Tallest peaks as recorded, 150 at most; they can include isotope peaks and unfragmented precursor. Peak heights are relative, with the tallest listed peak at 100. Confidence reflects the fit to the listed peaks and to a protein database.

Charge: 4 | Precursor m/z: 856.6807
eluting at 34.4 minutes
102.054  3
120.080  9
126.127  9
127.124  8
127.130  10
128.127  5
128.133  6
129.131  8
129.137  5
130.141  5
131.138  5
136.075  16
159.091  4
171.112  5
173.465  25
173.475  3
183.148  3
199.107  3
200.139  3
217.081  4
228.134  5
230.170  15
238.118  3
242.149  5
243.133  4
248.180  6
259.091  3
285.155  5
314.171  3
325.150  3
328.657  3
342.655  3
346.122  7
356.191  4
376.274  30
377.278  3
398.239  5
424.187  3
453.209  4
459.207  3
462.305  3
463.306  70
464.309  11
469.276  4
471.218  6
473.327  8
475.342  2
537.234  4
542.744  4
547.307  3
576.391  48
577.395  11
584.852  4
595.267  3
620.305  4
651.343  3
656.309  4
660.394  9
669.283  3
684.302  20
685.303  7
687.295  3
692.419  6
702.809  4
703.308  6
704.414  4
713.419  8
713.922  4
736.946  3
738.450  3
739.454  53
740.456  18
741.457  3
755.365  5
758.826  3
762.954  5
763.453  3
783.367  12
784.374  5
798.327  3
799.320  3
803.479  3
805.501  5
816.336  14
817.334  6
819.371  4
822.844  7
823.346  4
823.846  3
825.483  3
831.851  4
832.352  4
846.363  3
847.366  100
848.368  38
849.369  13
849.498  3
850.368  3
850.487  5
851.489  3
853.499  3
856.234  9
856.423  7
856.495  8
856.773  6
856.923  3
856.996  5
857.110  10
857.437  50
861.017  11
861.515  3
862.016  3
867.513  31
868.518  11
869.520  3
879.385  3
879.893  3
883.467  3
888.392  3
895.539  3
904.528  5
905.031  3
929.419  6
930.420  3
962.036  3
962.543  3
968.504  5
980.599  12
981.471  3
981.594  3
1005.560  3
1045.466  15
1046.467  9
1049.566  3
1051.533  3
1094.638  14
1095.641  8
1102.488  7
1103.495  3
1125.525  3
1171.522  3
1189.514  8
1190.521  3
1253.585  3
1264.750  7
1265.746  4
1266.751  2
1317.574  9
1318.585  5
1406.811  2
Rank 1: [TMT6plex]-M[Oxidation]C[Carbamidomethyl]FYPTGSQSEELIEAAGLNLQYISK[TMT6plex]
Match probability: 99%
Also possible: none close
Calculated monoisotopic mass: 3422.7144 Da
Error: -6.0 ppm
Backbone bonds with an ion: 16 of 25
Organism: Chaetomium thermophilum
Neutral mass: 3422.694 Da
Residues the ladder does not order: M1-C2, P5-T6, S10-E15, G18-L19
Annotation:
imm(E) 102.05
imm(F) 120.08
reporter ion 126.13
reporter ion 127.12
reporter ion 127.13
reporter ion 128.13
reporter ion 128.13
reporter ion 129.13
reporter ion 129.14
reporter ion 130.14
reporter ion 131.14
imm(Y) 136.08
internal GL 171.11
internal PT 199.11
internal LN-CO 200.14
internal SE 217.08
internal LN 228.13
tag ion 230.17
internal LQ 242.15
internal EL 243.13
internal EE 259.09
internal GLN 285.16
internal IEA 314.17
internal SEE 346.12
internal NLQ 356.19
y(1) 376.27
y(1) isotope 377.28
internal GLNL 398.24
internal SEEL 459.21
y(2) 463.31
y(2) isotope 464.31
internal LNLQ 469.28
internal PTGSQ 471.22
b(2) 537.23
y(3) 576.39
y(3) isotope 577.40
b(3)-CH4SO 620.31
a(3) 656.31
b(3) 684.30
b(3) isotope 685.30
y(4) 739.45
y(4) isotope 740.46
y(4) 2nd isotope 741.46
b(4)-CH4SO 783.37
b(4)-CH4SO isotope 784.37
a(4) 819.37
b(4) 847.37
b(4) isotope 848.37
b(4) 2nd isotope 849.37
y(5)-H2O 849.50
b(4) 3rd isotope 850.37
y(5)-NH3 850.49
y(5)-NH3 isotope 851.49
y(5) 867.51
y(5) isotope 868.52
y(5) 2nd isotope 869.52
y(6) 980.60
b(6)-CH4SO 981.47
y(6) isotope 981.59
b(6) 1045.47
b(6) isotope 1046.47
y(7) 1094.64
y(7) isotope 1095.64
b(7) 1102.49
b(7) isotope 1103.50
b(8)-CH4SO 1125.53
b(8) 1189.51
b(8) isotope 1190.52
b(9)-CH4SO 1253.59
y(9) 1264.75
y(9) isotope 1265.75
y(9) 2nd isotope 1266.75
b(9) 1317.57
b(9) isotope 1318.59
y(11) 1406.81

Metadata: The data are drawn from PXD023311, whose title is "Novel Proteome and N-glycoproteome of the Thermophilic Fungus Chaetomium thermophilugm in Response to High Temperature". Sample organism: Thermochaetoides thermophila. Conditions of this sample: strain: CGMCC 3.17990; material: mycelium; medium: CCM medium; time: 3 days growth; temperature: 30, 50 and 55 °C mixed in one TMT set; fraction: 8. The peptides result from digestion with trypsin. Spectra were recorded on Q Exactive Plus using HCD fragmentation.